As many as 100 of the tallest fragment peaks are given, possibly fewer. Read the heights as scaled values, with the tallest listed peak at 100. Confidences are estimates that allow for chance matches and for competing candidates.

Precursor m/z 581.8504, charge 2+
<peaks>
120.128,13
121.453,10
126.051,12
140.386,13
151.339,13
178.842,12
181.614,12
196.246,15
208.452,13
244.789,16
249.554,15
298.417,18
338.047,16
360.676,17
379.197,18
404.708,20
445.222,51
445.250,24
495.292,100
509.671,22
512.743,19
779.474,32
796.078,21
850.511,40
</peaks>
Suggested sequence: GVGVAGVKPPPGK - fairly confident
Error: -0.6 ppm
Matched intensity: 32%
Cleavages seen: 3 of 12
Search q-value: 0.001
Assigned peaks:
mz,ion
495.292,y5
779.474,y8
850.511,y9

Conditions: Sampled organism(s): Arabidopsis thaliana. Conditions of this sample: strain: Col-0; extract: anti-YFP co-immunoprecipitate. Enzymatic digestion was performed using trypsin. The instrument was Q Exactive. The peak lists were processed by MaxQuant, which moves fragments of known charge to their 1+ m/z.